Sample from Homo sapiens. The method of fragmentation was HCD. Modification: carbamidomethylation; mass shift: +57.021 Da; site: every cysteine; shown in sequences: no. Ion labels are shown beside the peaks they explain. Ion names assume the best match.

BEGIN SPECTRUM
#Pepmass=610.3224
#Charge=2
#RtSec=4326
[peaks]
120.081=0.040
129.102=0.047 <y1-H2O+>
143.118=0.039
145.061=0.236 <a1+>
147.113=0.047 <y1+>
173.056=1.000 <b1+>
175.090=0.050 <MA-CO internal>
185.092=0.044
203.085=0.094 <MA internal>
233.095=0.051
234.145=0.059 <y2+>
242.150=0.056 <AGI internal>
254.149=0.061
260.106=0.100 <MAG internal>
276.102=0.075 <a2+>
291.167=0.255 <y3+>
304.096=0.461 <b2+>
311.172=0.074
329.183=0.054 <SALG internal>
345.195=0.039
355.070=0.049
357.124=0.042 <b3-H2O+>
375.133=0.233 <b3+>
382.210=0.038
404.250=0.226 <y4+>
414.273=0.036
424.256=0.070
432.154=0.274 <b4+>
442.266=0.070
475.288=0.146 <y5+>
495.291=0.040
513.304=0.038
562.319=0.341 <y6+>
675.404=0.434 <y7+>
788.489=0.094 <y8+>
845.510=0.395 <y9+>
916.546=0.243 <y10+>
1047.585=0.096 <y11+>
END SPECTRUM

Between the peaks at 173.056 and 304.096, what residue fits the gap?
Here the gap is 131.040, a match for methionine (M) with its residue mass of 131.040.

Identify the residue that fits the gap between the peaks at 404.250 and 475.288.
Difference 71.038, in line with alanine (A) (residue mass 71.037).

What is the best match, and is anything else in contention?
(carb)-EMAGILSALGSK
Confidence in the match: firm, 99%

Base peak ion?
The peak at m/z 173.056 comes from b1+, that is, the first residue (E), charge 1+.

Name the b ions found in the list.
b1, b2, b3 and b4.

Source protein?
Glutathione reductase, mitochondrial (GSR, P00390), residues 245 to 256.